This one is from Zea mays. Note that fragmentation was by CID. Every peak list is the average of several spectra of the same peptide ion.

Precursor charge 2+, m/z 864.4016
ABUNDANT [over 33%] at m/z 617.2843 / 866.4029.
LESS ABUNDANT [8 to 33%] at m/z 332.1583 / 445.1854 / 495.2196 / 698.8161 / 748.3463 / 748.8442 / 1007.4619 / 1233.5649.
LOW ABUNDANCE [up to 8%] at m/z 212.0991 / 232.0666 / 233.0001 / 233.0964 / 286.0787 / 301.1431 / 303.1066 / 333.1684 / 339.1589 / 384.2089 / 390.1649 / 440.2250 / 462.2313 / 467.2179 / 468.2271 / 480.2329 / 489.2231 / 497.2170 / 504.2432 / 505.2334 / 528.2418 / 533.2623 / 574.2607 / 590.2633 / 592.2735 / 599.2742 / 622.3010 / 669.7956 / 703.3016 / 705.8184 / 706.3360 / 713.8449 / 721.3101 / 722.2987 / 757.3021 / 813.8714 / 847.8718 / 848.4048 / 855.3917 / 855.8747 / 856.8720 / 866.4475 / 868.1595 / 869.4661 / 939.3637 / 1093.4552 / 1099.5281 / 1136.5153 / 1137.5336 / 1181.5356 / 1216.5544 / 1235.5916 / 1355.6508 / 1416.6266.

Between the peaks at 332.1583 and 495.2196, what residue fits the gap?
Spacing 163.0613 -> tyrosine (Y), residue mass 163.0633.

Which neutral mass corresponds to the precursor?
The value is 1726.789 Da, the product of (m/z − 1.00728) and 2.

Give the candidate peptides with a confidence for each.
TMVYPEPGFEHQHR [99%]

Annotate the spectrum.
233.0964 b(2) | 332.1583 b(3) | 390.1649 internal YPE | 440.2250 y(3) | 489.2231 internal VYPE | 495.2196 b(4) | 504.2432 y(8)++ | 528.2418 internal PEPGF | 574.2607 b(5)-H2O | 592.2735 b(5) | 617.2843 y(10)++ | 698.8161 y(11)++ | 703.3016 b(6)-H2O | 706.3360 y(5) | 721.3101 b(6) | 748.3463 y(12)++ | 748.8442 y(12)++ isotope | 813.8714 y(13)++ | 855.3917 parent-H2O++ | 855.8747 parent-NH3++ | 1007.4619 y(8) | 1136.5153 y(9) | 1137.5336 y(9) isotope | 1216.5544 y(10)-NH3 | 1233.5649 y(10) | 1416.6266 b(12)